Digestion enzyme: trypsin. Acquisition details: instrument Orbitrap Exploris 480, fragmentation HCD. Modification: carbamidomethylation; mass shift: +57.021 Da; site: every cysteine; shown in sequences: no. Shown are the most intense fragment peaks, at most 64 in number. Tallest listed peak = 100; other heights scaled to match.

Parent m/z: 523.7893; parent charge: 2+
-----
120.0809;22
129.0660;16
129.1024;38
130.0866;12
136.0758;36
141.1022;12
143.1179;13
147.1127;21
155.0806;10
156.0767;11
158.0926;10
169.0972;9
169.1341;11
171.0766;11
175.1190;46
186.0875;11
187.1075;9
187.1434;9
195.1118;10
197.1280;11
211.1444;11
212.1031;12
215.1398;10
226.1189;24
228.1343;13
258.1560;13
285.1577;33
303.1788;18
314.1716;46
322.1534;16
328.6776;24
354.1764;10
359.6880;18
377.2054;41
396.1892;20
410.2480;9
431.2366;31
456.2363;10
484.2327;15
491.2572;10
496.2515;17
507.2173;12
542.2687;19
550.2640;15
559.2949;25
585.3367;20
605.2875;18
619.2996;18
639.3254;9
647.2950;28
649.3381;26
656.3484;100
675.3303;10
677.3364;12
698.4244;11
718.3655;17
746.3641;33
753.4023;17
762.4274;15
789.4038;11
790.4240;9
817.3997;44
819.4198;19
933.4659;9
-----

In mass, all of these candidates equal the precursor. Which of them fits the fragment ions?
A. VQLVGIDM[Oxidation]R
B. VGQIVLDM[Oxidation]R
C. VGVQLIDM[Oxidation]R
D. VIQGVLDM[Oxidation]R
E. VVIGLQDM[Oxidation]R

The answer is B. Number of matched b and y ions: 4 for A, 6 for B, 3 for C, 4 for D and 2 for E.

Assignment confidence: high, 98%
Assigned peaks:
- 175.1190: y1
- 129.1024: a2
- 285.1577: b3
- 649.3381: y5
- 585.3367: y5-CH4SO
- 322.1534: y2
- 762.4274: y6
- 550.2640: y4
- 258.1560: y2-CH4SO
- 698.4244: y6-CH4SO
- 158.0926: y1-NH3